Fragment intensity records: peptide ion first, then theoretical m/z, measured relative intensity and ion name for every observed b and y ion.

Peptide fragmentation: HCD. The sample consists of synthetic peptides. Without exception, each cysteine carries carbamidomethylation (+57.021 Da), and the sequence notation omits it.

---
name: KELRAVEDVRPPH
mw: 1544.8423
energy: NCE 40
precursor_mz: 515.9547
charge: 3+
m_z: [156.077,253.130,253.645,258.145,264.169,299.687,303.180,349.221,350.182,360.693,471.256,506.283,520.790,527.330,588.318,598.367,598.841,605.352,644.860,647.367,697.436,709.381,720.379,826.478,849.421,941.505,948.490,1019.527,1040.573]
int: [100,9,1,2,1,1,45,1,24,1,4,9,1,1,2,1,4,20,17,3,1,27,6,2,5,14,2,2,1]
assignment: ["y(1)","y(2)","y(4)++","b(2)","b(4)++","b(5)++","y(5)++","b(6)++","y(3)","y(6)++","b(8)++","y(4)","b(9)++","b(4)","y(10)++","b(5)","b(10)++","y(5)","y(11)++","b(11)++","b(6)","y(12)++","y(6)","b(7)","y(7)","b(8)","y(8)","y(9)","b(9)"]

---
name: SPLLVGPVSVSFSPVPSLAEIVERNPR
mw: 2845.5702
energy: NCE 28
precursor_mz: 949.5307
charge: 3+
m_z: [175.119,185.092,271.662,272.172,298.176,386.215,411.260,442.259,510.329,542.316,567.350,664.403,690.883,763.471,788.944,832.460,850.503,883.511,905.994,949.510,999.044,1036.604,1042.560,1083.591,1092.095,1140.621,1169.132,1218.666,1275.208,1331.750,1380.759]
int: [1,5,1,1,35,1,48,1,39,1,17,1,2,4,6,7,4,1,8,51,10,1,15,1,2,46,100,32,4,2,1]
assignment: ["y(1)","b(2)","y(4)++","y(2)","b(3)","y(3)","b(4)","y(7)++","b(5)","y(4)","b(6)","b(7)","y(12)++","b(8)","y(14)++","y(15)++","b(9)","y(7)","y(16)++","y(17)++","y(18)++","b(11)","y(19)++","y(9)","y(20)++","y(21)++","y(22)++","y(23)++","y(24)++","y(25)++","y(12)"]

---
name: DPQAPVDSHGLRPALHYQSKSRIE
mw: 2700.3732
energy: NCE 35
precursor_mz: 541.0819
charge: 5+
m_z: [148.060,213.087,261.145,316.690,341.146,360.206,383.200,412.183,417.246,420.895,424.235,476.925,504.278,505.767,509.235,566.653,574.296,585.660,608.304,630.838,631.346,632.373,660.357,666.357,698.699,714.883,719.405,731.722,764.073,787.752,830.438,847.463,849.476,877.987,946.516,990.032,1010.527,1047.546]
int: [43,33,5,3,34,7,7,25,4,3,9,2,33,42,4,4,28,58,7,5,29,17,43,3,100,7,42,65,48,3,5,19,4,14,4,3,11,6]
assignment: ["y(1)","b(2)","y(2)","y(5)++","b(3)","y(6)++","y(9)+++","b(4)","y(3)","y(10)+++","y(7)++","y(12)+++","y(4)","y(8)++","b(5)","y(14)+++","y(9)++","y(15)+++","b(6)","y(10)++","y(16)+++","y(5)","y(17)+++","y(11)++","y(18)+++","y(12)++","y(6)","y(19)+++","y(20)+++","y(21)+++","y(22)+++","y(7)","y(14)++","y(15)++","y(16)++","y(17)++","y(8)","y(18)++"]

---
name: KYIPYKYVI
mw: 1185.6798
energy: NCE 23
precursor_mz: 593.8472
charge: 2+
m_z: [132.102,231.170,292.166,394.234,405.250,478.766,502.302,522.329,528.300,665.366,685.392,782.445,793.461,895.529,956.524,1055.592,1058.592]
int: [7,13,15,3,77,10,3,5,54,8,2,100,14,31,13,9,25]
assignment: ["y(1)","y(2)","b(2)","y(3)","b(3)","b(7)++","b(4)","y(4)","b(8)++","b(5)","y(5)","y(6)","b(6)","y(7)","b(7)","b(8)","y(8)"]

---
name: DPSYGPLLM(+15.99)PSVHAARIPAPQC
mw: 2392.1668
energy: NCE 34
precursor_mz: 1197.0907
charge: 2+
m_z: [213.087,300.119,404.160,520.204,572.250,617.257,702.364,730.341,843.425,912.472,983.509,1047.535,1108.070,1120.568,1139.577,1403.721,1550.757]
int: [6,12,43,16,15,6,9,12,14,10,12,8,13,21,9,100,17]
assignment: ["b(2)","b(3)","y(3)","b(5)","y(5)","b(6)","y(13)++","b(7)","b(8)","y(8)","y(9)","y(19)++","b(21)++","y(10)","y(21)++","y(13)","y(14)"]

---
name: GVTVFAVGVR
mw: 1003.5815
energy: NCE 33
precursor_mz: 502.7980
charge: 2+
m_z: [157.097,175.119,258.145,274.187,324.695,331.209,357.213,374.229,430.277,501.314,504.282,575.319,648.383,674.387,747.451,830.477,848.499]
int: [16,7,20,2,2,13,2,1,14,33,1,1,100,1,20,1,23]
assignment: ["b(2)","y(1)","b(3)","y(2)","y(6)++","y(3)","b(4)","y(7)++","y(4)","y(5)","b(5)","b(6)","y(6)","b(7)","y(7)","b(9)","y(8)"]

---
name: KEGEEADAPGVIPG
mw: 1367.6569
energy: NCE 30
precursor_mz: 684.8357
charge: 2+
m_z: [173.092,258.145,286.176,415.680,444.209,464.206,492.717,539.319,542.251,573.251,598.793,644.289,759.316,830.353,927.405,984.427,1083.495,1196.579]
int: [100,1,6,1,1,1,3,1,3,1,1,1,4,11,1,8,22,29]
assignment: ["y(2)","b(2)","y(3)","b(8)++","b(4)","b(9)++","b(10)++","y(6)","b(11)++","b(5)","b(12)++","b(6)","b(7)","b(8)","b(9)","b(10)","b(11)","b(12)"]

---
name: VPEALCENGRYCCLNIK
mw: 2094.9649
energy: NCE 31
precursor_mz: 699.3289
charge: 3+
m_z: [147.113,197.128,244.166,260.197,326.171,397.208,649.311,713.832,793.847,850.389,885.908,918.895,950.429,998.956]
int: [29,16,5,7,7,10,7,17,40,44,100,7,79,41]
assignment: ["y(1)","b(2)","y(4)++","y(2)","b(3)","b(4)","y(10)++","y(11)++","y(12)++","y(13)++","y(14)++","b(15)++","y(15)++","y(16)++"]

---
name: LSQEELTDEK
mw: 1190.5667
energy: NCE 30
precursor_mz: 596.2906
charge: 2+
m_z: [147.113,201.123,276.155,329.182,391.182,432.203,458.225,492.230,496.233,539.749,605.314,700.351,734.357,863.399,916.426,991.458,1078.490]
int: [19,46,37,8,29,2,12,56,40,24,43,6,58,100,3,50,76]
assignment: ["y(1)","b(2)","y(2)","b(3)","y(3)","y(7)++","b(4)","y(4)","y(8)++","y(9)++","y(5)","b(6)","y(6)","y(7)","b(8)","y(8)","y(9)"]

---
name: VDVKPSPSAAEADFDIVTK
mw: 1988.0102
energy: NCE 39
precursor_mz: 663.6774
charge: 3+
m_z: [147.113,215.103,248.160,314.171,347.229,362.205,405.721,441.240,442.266,460.313,476.759,575.340,626.351,682.341,722.408,723.404,810.436,837.435,838.430,881.473,908.472,952.510,1037.515,1081.552,1108.552,1179.589]
int: [68,58,100,17,81,8,11,13,4,47,4,35,37,3,37,9,30,43,11,45,44,14,17,3,8,5]
assignment: ["y(1)","b(2)","y(2)","b(3)","y(3)","b(7)++","b(8)++","b(9)++","b(4)","y(4)","b(10)++","y(5)","b(6)","y(13)++","y(6)","b(7)","b(8)","y(7)","y(16)++","b(9)","y(8)","b(10)","y(9)","b(11)","y(10)","y(11)"]

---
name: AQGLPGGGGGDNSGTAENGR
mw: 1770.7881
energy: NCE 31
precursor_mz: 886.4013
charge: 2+
m_z: [175.119,200.103,232.140,257.124,346.183,370.208,467.261,475.226,546.263,581.304,624.764,647.311,653.274,701.801,704.332,758.343,786.854,791.364,905.407,1020.434,1077.456,1134.477,1191.499,1248.520,1305.541,1402.594,1572.700]
int: [1,14,1,41,4,7,1,2,3,1,1,1,1,100,3,3,1,3,7,1,2,3,4,4,7,60,2]
assignment: ["y(1)","b(2)","y(2)","b(3)","y(3)","b(4)","b(5)","y(4)","y(5)","b(7)","y(14)++","y(6)","y(15)++","y(16)++","y(7)","y(17)++","y(18)++","y(8)","y(9)","y(10)","y(11)","y(12)","y(13)","y(14)","y(15)","y(16)","y(18)"]

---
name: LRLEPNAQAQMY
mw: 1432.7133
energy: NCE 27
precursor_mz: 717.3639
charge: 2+
m_z: [182.081,270.192,313.122,397.730,441.180,461.759,497.277,512.319,561.307,626.827,723.415,794.452,922.510,993.548,1121.606,1252.647]
int: [34,5,52,18,11,34,49,48,25,25,15,22,56,49,100,8]
assignment: ["y(1)","b(2)","y(2)","b(7)++","y(3)","b(8)++","b(9)++","b(4)","b(10)++","b(11)++","b(6)","b(7)","b(8)","b(9)","b(10)","b(11)"]

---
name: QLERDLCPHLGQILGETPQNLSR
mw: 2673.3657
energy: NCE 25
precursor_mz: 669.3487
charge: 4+
m_z: [175.119,242.150,262.151,357.698,375.235,408.222,458.221,472.743,483.242,489.278,501.254,520.937,557.796,558.631,575.277,577.638,614.338,617.337,620.653,631.819,654.335,714.389,724.359,755.405,780.901,805.081,815.437,837.443,865.954,915.435,930.475,944.480,980.999,1001.501]
int: [3,1,6,92,4,20,2,1,6,10,2,3,3,3,2,4,2,10,2,4,24,100,51,2,71,2,16,35,25,3,39,4,23,19]
assignment: ["y(1)","b(2)","y(2)","y(6)++","y(3)","y(7)++","b(7)++","y(8)++","b(12)+++","y(4)","y(9)++","b(13)+++","y(10)++","b(14)+++","b(9)++","b(15)+++","y(11)++","y(5)","b(16)+++","b(10)++","b(17)+++","y(6)","b(12)++","b(6)","b(13)++","b(21)+++","y(7)","b(14)++","b(15)++","b(7)","b(16)++","y(8)","b(17)++","y(9)"]